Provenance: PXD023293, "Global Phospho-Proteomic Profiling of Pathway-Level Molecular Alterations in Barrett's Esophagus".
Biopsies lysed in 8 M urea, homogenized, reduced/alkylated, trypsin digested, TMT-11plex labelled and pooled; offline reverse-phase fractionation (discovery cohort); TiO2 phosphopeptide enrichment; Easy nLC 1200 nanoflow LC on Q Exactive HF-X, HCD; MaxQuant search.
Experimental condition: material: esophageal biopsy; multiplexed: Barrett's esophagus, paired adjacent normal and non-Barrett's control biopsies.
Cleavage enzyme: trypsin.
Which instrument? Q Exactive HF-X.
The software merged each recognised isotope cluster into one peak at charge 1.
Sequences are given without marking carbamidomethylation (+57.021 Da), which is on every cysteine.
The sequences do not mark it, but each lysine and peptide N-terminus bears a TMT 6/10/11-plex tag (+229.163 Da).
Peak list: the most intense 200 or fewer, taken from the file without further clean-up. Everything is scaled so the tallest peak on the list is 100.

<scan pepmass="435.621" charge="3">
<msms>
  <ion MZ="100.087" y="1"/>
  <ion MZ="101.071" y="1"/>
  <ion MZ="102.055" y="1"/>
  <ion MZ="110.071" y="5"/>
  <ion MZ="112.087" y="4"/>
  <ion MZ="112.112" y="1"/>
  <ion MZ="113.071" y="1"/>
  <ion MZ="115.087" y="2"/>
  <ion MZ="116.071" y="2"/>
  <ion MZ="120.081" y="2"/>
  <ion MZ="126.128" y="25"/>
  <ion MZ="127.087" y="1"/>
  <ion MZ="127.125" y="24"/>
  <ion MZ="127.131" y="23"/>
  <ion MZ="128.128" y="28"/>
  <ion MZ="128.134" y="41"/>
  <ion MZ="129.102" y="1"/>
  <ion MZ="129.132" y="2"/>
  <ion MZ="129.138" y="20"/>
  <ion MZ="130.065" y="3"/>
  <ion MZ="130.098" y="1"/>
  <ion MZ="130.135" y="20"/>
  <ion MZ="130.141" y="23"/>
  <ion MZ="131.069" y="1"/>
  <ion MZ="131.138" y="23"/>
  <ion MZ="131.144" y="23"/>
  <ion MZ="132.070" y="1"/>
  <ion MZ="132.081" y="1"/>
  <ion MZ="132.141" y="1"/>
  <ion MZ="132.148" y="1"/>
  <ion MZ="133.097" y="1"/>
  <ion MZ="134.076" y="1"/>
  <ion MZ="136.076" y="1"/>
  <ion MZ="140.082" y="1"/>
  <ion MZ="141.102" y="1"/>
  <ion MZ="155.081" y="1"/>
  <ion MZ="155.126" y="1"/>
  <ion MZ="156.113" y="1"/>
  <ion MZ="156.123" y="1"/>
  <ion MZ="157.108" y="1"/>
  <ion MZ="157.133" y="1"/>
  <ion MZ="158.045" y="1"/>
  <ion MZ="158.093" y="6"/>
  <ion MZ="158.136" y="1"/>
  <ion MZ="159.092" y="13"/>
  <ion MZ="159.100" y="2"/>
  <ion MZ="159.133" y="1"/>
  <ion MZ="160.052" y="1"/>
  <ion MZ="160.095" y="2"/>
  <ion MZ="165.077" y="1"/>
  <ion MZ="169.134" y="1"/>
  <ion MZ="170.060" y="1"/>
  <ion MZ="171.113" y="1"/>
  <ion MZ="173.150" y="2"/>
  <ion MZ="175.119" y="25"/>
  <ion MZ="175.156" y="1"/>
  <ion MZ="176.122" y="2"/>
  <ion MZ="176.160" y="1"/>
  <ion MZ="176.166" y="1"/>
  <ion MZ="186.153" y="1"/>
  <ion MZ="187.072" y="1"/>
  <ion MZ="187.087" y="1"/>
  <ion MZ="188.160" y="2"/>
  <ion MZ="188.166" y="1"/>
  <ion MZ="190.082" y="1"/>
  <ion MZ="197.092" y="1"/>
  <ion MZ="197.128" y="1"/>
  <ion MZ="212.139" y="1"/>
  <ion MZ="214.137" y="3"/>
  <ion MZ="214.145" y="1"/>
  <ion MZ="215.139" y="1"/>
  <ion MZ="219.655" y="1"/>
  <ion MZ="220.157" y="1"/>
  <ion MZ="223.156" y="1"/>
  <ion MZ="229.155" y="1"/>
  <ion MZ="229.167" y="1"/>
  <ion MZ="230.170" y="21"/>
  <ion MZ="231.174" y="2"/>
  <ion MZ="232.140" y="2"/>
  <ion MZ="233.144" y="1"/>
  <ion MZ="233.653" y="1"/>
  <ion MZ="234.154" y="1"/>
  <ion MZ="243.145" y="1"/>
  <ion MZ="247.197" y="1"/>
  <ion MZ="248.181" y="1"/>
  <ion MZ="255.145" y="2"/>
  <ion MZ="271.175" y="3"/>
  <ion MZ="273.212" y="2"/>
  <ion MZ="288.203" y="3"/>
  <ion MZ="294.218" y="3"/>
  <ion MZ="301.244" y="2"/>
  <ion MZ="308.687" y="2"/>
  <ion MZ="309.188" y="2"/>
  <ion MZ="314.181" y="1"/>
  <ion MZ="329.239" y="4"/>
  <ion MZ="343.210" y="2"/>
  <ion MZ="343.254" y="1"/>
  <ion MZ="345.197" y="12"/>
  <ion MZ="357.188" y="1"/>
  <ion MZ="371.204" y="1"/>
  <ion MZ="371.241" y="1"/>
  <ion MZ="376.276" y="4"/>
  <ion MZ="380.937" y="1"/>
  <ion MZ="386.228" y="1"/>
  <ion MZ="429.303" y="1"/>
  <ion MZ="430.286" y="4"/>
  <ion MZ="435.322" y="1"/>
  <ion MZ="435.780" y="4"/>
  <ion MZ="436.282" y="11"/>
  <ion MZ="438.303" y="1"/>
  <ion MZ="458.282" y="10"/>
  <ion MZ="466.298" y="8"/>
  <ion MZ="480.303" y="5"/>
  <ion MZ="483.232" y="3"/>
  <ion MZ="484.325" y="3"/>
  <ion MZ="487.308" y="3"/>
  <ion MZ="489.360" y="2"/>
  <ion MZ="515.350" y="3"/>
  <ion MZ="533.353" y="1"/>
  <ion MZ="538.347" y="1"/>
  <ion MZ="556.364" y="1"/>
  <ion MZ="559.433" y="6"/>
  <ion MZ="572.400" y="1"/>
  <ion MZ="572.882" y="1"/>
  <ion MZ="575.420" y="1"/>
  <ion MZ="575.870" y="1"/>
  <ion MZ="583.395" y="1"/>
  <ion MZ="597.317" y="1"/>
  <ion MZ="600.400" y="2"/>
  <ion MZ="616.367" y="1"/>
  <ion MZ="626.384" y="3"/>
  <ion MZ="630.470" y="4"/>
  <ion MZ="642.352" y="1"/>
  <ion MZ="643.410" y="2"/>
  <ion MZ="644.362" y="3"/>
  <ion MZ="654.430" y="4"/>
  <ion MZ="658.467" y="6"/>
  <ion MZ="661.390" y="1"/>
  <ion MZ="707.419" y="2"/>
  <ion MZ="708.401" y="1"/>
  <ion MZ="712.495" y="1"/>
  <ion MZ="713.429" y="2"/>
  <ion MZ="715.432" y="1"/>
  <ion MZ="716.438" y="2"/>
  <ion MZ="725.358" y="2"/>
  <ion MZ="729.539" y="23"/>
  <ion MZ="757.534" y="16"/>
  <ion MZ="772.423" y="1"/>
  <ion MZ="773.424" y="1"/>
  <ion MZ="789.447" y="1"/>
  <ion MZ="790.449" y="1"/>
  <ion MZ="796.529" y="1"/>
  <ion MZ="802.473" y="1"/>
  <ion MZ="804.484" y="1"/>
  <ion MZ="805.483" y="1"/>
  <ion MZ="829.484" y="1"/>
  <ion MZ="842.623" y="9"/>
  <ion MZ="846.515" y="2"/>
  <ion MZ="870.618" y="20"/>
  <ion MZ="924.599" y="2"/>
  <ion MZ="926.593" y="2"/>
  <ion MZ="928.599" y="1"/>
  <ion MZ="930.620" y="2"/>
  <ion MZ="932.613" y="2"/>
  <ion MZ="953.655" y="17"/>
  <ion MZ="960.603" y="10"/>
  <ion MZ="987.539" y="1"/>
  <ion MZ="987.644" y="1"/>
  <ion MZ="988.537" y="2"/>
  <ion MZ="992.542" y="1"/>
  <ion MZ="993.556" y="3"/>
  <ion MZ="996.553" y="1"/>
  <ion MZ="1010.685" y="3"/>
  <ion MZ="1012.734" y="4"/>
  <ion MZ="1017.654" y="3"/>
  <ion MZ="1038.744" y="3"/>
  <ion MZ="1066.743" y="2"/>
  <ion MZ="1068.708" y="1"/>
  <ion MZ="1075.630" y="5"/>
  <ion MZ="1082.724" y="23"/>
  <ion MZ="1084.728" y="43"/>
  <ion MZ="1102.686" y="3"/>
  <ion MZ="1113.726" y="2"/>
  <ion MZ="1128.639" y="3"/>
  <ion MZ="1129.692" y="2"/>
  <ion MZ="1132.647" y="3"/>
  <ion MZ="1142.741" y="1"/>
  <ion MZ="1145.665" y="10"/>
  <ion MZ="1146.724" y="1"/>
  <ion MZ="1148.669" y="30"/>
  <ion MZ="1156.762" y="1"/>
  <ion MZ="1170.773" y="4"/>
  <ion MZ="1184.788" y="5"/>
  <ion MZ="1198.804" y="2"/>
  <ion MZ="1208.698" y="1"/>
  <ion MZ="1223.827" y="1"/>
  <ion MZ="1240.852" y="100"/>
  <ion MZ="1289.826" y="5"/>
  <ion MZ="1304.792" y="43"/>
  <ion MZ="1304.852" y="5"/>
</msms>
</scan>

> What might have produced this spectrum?
- KAVLM[Oxidation]IR - 98%

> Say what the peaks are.
y1 175.12 | y2 288.20 | b1(2+) 294.22 | b2 658.47 | b3 757.53 | b4 870.62 | b5 1017.65 | y1-18 157.11 | y1-17 158.09 | y2-17 271.18 | y3-64 371.24 | y4-64 484.33 | y5-64 583.40 | y6-64 654.43 | b5-64 953.66 | b6-64 1066.74 | a1 559.43 | a2 630.47 | a3 729.54 | a4 842.62 | precursor 1304.85 | Imm-R-17 112.09 | intact tag 230.17 | reporter ion 126.13 | reporter ion 127.13 | reporter ion 127.13 | reporter ion 128.13 | reporter ion 128.13 | reporter ion 129.13 | reporter ion 129.14 | reporter ion 130.14 | reporter ion 130.14 | reporter ion 131.14 | reporter ion 131.14 | y1 13C 176.12 | intact tag 13C 231.17

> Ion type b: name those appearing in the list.
b1, b2, b3, b4 and b5.

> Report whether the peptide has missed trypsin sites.
1 altogether: after K1.